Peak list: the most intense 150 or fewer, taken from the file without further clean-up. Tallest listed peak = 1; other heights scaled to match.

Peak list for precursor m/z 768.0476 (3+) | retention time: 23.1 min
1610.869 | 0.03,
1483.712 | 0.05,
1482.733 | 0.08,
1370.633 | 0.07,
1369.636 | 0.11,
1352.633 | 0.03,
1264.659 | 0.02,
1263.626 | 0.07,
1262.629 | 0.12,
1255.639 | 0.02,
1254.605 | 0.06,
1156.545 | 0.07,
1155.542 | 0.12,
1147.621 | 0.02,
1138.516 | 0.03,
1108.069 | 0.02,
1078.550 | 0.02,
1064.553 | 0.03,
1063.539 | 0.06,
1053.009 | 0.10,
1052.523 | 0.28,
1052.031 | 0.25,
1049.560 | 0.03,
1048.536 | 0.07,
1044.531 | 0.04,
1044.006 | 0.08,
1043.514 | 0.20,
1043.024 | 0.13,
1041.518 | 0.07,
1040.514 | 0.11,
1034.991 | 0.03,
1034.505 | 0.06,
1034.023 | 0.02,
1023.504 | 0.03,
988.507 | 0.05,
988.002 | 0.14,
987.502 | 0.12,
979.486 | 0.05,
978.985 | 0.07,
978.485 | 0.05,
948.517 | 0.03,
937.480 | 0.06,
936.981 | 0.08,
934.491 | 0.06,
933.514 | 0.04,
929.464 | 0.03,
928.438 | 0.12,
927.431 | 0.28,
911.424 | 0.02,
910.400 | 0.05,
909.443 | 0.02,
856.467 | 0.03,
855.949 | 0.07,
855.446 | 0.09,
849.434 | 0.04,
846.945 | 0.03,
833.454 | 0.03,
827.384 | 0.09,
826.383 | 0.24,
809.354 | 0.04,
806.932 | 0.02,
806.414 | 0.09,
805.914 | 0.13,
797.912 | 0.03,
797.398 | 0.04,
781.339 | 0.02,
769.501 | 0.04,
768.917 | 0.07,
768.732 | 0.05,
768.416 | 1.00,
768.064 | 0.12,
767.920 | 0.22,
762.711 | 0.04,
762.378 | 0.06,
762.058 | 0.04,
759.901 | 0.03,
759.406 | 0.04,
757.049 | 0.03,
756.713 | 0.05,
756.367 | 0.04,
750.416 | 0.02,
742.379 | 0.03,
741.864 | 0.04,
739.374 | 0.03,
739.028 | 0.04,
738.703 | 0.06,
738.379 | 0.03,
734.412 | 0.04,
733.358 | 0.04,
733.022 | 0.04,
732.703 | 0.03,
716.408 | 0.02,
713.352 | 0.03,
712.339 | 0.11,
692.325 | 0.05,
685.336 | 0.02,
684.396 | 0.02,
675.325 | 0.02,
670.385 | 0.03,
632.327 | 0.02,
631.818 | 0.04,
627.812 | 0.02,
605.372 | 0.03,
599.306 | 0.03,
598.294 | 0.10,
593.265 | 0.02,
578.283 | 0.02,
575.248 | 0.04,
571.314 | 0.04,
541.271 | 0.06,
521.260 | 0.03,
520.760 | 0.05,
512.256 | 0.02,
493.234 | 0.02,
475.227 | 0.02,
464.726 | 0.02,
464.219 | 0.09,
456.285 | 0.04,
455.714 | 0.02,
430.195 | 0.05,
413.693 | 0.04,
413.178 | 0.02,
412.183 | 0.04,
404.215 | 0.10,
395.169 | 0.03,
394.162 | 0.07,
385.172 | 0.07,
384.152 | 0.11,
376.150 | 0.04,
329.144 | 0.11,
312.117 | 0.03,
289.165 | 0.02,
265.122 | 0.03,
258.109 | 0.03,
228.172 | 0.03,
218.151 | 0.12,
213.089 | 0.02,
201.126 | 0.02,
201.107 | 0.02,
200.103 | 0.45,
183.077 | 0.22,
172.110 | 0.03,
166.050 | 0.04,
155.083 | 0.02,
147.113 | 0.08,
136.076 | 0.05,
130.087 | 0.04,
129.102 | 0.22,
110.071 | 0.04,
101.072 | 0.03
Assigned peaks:
147.113: y1
218.151: y2
404.215: y4
541.271: y5
598.294: y6
712.339: y7
826.383: y8
413.693: y8^2
927.431: y9
464.219: y9^2
1040.514: y10
520.760: y10^2
1155.542: y11
1254.605: y12
627.812: y12^2
1369.636: y13
1482.733: y14
741.864: y14^2
805.914: y15^2
855.446: y16^2
936.981: y17^2
987.502: y18^2
1052.031: y19^2
200.103: b2
329.144: b3
430.195: b4
692.325: b6
933.514: b8
1048.536: b9
1262.629: b11
631.818: b11^2
978.485: b18^2
129.102: y1-H2O
130.087: y1-NH3
201.126: y2-NH3
809.354: y8-NH3
910.400: y9-NH3
1138.516: y11-NH3
797.398: y15-NH3^2
978.985: y18-NH3^2
1043.024: y19-H2O^2
1043.514: y19-NH3^2
183.077: b2-NH3
312.117: b3-NH3
412.183: b4-H2O
575.248: b5-H2O
172.110: a2
762.378: precursor-NH3^3
228.172: int(VK)
258.109: int(QE)
376.150: int(ETY-H2O)
394.162: int(ETY)
395.169: int(HGEA)
456.285: int(VKID)
493.234: int(ETYV)
101.072: imm Q
110.071: imm H
136.076: imm Y
201.107: b2 M+1
521.260: y10^2 M+1
762.711: precursor-NH3^3 M+1
806.414: y15^2 M+1
827.384: y8 M+1
855.949: y16^2 M+1
928.438: y9 M+1
937.480: y17^2 M+1
979.486: y18-NH3^2 M+1
988.002: y18^2 M+1
988.507: y18^2 M+2
1041.518: y10 M+1
1052.523: y19^2 M+1
1156.545: y11 M+1
1263.626: b11 M+1
1370.633: y13 M+1
Best candidate: AQETYVKIDVDLTNNGHGEAK
Chance of being right: 50%
Lower-ranked matches: AQETYVKIDVDITNNGHGEAK (50%)
Mass alone cannot separate the I and L versions.

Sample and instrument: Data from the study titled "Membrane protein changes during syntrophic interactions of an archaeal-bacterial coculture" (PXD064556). The study's record names Nitratidesulfovibrio vulgaris str. Hildenborough and Methanococcus maripaludis S2. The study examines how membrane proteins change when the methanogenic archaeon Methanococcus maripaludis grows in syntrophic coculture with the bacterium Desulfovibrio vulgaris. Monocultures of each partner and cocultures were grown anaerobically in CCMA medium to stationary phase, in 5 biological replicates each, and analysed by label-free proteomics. Conditions of this sample: treatment: monoculture; material: whole cells; medium: CCMA medium, anaerobic, 37 °C; time: stationary phase. enzyme=trypsin. The instrument in this experiment was Orbitrap Exploris 480; ions were fragmented by HCD.